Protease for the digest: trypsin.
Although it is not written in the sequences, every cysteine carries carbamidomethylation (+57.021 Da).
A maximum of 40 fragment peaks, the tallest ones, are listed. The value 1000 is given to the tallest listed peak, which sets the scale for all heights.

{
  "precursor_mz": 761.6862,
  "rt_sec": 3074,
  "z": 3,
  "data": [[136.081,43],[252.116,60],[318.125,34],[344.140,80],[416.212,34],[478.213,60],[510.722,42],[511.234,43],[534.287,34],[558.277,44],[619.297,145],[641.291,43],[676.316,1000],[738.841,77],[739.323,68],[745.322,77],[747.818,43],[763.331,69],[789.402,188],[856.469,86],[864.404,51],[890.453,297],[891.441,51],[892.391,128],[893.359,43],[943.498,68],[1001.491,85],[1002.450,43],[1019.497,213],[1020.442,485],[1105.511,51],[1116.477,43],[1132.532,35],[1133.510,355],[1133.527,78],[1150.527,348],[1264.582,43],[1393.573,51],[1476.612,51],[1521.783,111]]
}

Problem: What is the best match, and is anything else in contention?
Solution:
1. NHPEPSTEQIMETLGGNLCR [99%]

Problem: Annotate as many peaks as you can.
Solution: 676.316 (y6) | 1020.442 (b9) | 1133.510 (y10-NH3) | 1150.527 (y10) | 890.453 (y8) | 1019.497 (y9) | 789.402 (y7) | 619.297 (y5) | 892.391 (b8) | 1001.491 (y9-H2O) | 1133.527 (b10) | 745.322 (b7-H2O) | 763.331 (b7) | 739.323 (b13-NH3(2+)) | 478.213 (b4) | 747.818 (b13(2+)) | 1002.450 (y9-NH3) | 1116.477 (b10-NH3) | 1264.582 (b11) | 510.722 (b9(2+)) | 1132.532 (y10-H2O) | 318.125 (y2-NH3)

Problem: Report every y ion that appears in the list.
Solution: y5, y6, y7, y8, y9 and y10.